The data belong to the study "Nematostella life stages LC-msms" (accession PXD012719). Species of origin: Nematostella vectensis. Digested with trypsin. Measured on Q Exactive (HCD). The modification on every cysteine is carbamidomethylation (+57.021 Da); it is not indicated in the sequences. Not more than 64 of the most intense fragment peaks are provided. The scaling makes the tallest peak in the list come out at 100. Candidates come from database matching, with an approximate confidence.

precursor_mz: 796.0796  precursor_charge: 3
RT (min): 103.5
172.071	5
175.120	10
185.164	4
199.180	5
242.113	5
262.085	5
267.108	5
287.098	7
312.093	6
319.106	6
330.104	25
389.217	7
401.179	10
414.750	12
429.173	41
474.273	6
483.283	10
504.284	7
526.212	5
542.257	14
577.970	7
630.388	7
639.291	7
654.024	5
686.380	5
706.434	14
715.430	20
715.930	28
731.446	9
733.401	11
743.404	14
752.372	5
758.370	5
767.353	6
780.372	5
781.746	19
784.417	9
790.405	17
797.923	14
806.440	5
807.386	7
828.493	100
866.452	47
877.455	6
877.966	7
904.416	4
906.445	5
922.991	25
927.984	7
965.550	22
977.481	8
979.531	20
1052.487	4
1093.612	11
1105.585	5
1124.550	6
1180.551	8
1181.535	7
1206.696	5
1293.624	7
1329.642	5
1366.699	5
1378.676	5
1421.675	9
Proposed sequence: (carb)-DGNVLLHEMQIQHPTASLIAR, 0.65 or other, 0.35
Observed mass: 2385.217 Da
Peak assignments: 172.071 (internal-GN) | 175.120 (y1) | 267.108 (internal-HE) | 312.093 (b3-H2O) | 330.104 (b3) | 401.179 (a4) | 414.750 (y8^2+) | 429.173 (b4) | 474.273 (y9-H2O^2+) | 483.283 (y9^2+) | 526.212 (internal-HEMQ) | 542.257 (b5) | 630.388 (y6) | 686.380 (y18^3+) | 731.446 (y7) | 733.401 (y13^2+) | 743.404 (y20^3+) | 790.405 (prec-NH3^3+) | 797.923 (y14^2+) | 828.493 (y8) | 866.452 (y15^2+) | 904.416 (b8-NH3) | 922.991 (y16^2+) | 965.550 (y9) | 979.531 (y17^2+) | 1052.487 (b9) | 1093.612 (y10) | 1105.585 (y20-H2O^2+) | 1180.551 (b10) | 1206.696 (y11) | 1293.624 (b11) | 1421.675 (b12)